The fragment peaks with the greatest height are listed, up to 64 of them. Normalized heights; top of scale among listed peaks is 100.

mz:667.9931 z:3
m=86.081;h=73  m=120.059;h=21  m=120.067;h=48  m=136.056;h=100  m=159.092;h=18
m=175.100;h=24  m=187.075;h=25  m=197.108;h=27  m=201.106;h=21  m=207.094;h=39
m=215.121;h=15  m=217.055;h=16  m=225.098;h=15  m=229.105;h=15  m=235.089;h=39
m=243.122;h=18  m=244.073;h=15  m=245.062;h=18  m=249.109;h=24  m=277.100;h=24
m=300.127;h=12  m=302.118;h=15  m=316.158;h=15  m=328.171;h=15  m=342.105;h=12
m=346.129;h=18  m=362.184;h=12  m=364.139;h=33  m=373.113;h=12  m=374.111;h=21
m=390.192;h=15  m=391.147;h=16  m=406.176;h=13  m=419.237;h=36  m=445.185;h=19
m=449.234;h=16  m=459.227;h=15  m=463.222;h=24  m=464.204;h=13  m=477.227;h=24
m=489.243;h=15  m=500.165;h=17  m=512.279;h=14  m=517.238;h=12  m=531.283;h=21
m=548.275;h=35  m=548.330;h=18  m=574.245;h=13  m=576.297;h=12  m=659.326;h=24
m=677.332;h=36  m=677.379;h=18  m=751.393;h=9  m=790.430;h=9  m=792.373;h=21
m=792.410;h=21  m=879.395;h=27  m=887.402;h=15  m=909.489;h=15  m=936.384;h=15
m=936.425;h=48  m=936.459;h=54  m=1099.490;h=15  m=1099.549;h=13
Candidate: VSFEIVDLYGSDEEMLR [90%]
Molecular formula: C88H136N20O31S | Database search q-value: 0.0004 | Protein match: Surfactin synthase subunit 2 (srfAB, Q04747) | Order not shown by the fragments: V1-E4, V6-L8, M15-R17
Ions assigned: y8 at 936.425, y3 at 419.237, y5 at 677.332, y7 at 879.395, b4 at 463.222, y5-H2O at 659.326, y6 at 792.373, y9 at 1099.490, b5 at 576.297

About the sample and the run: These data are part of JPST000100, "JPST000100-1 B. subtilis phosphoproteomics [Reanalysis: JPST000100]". Organism of origin: Bacillus subtilis. Experimental condition: extract: phosphopeptide enrichment. Proteins were cut into peptides with trypsin. The instrument used was TripleTOF 5600.